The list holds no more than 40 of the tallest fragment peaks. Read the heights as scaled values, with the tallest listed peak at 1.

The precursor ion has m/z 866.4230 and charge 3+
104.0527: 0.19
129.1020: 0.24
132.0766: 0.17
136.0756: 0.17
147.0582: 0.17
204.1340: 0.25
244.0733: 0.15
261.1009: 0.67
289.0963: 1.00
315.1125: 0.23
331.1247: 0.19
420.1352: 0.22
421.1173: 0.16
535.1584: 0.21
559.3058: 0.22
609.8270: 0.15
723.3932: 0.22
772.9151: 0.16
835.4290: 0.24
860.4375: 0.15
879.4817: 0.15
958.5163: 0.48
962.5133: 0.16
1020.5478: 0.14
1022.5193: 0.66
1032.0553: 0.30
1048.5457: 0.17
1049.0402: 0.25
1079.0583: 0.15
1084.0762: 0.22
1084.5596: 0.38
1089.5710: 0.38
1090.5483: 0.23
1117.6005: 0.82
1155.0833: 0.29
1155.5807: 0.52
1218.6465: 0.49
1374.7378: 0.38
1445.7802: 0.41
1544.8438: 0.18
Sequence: NC(+71.04)MDFGTNVVAGVTPGKGGQLFEGK (75%)
Precursor neutral mass: 2596.247 Da
Ion assignments:
204.13: y2
835.43: y8
1020.55: y10
1117.60: y11
559.31: y11(2+)
1218.65: y12
609.83: y12(2+)
1374.74: y14
1445.78: y15
723.39: y15(2+)
1544.84: y16
879.48: y18(2+)
958.52: y20(2+)
1032.06: y21(2+)
1089.57: y22(2+)
1155.08: y23(2+)
289.10: b2
420.14: b3
535.16: b4
129.10: y1-H2O
261.10: a2
104.05: imm. M
1155.58: y23(2+) iso1

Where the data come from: Species of origin: Akkermansia muciniphila ATCC BAA-835. Experimental condition: strain: MucT (ATCC BAA-835); material: cells; medium: basal medium; treatment: vehicle control; time: 21 h. enzyme=trypsin. Acquired on Orbitrap Exploris 480 with HCD.